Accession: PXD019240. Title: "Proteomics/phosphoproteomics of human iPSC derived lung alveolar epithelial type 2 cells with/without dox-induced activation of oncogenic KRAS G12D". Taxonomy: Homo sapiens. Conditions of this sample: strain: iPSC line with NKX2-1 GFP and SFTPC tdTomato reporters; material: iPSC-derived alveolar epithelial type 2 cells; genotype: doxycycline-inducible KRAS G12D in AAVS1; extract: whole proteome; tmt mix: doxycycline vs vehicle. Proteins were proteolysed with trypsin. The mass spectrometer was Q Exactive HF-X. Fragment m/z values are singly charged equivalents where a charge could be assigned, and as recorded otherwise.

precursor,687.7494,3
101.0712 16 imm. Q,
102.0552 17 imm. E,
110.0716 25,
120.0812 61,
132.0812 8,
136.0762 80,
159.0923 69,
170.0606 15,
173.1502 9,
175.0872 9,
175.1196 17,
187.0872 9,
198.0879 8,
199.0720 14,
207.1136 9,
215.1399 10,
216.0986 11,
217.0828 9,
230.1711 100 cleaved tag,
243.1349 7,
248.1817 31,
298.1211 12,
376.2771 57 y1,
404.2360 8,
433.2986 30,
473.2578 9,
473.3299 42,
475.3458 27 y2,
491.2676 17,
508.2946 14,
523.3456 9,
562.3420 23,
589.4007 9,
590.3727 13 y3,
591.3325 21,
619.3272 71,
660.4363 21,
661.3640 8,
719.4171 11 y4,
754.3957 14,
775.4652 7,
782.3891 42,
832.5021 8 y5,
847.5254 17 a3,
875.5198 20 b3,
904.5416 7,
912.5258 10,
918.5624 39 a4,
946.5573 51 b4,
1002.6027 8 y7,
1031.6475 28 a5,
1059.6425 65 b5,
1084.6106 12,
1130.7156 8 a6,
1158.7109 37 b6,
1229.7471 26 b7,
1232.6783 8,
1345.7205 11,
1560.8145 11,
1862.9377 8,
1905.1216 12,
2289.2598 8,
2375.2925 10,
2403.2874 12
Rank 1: [+229.1629]-K[+229.1629]QC[+57.0215]ALVALEDVK[+229.1629]
Probability: 98%
PTMs: a TMT 6/10/11-plex tag on the N-terminus, a TMT 6/10/11-plex tag on K1, carbamidomethylation on C3 and a TMT 6/10/11-plex tag on K12 | Error: -0.4 ppm | Bond coverage: 9 of 11 | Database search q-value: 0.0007 | Species: Homo sapiens | Observed mass: 2060.226 Da | Residues whose order the peaks leave open: K1-C3